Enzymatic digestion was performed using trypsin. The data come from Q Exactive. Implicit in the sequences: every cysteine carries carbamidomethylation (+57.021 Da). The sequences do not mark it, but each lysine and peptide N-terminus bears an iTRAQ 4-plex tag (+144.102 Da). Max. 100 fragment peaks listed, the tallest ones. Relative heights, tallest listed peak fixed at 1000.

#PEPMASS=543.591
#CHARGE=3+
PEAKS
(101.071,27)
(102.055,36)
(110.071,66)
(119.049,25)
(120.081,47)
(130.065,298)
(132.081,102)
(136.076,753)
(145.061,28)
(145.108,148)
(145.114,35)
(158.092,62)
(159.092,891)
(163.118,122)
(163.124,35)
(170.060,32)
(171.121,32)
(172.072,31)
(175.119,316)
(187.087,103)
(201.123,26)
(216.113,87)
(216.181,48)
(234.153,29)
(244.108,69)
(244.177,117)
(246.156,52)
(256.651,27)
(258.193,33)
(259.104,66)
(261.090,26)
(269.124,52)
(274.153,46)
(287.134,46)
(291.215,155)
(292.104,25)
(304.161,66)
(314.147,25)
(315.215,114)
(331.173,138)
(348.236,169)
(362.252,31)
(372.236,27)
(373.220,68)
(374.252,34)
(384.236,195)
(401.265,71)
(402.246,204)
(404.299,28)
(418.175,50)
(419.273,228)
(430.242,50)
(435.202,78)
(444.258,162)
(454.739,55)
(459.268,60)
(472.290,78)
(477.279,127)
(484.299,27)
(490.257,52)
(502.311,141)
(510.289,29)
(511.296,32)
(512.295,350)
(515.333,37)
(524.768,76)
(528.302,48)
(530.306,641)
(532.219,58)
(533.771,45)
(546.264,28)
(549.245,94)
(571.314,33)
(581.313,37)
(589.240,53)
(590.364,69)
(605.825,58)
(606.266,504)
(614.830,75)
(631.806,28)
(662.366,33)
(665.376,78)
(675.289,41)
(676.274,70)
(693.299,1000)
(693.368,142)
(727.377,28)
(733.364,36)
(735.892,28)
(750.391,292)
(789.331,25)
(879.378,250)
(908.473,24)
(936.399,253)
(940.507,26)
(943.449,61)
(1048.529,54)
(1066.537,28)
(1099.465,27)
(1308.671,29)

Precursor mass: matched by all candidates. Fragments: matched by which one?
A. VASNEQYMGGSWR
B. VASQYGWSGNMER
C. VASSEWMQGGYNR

VASQYGWSGNMER, listed as B. Matched b and y ions by option: 5 for A, 15 for B and 5 for C.

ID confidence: 99%
Matched peaks:
101.071: Q immonium
102.055: E immonium
136.076: Y immonium
145.061: SG internal
145.108: whole tag
158.092: y1-NH3
159.092: W immonium
172.072: GN internal
175.119: y1
216.113: GW-CO internal
216.181: a1
244.108: GW internal
244.177: b1
259.104: SGN internal
261.090: ME internal
287.134: y2-NH3
304.161: y2
315.215: b2
374.252: a3
384.236: b3-H2O
402.246: b3
418.175: y3-NH3
435.202: y3
502.311: a4
512.295: b4-H2O
530.306: b4
532.219: y4-NH3
549.245: y4
589.240: y5-NH3
606.266: y5
665.376: a5
675.289: y6-H2O
676.274: y6-NH3
693.299: y6
693.368: b5
733.364: b6-NH3
750.391: b6
879.378: y7
936.399: y8
1099.465: y9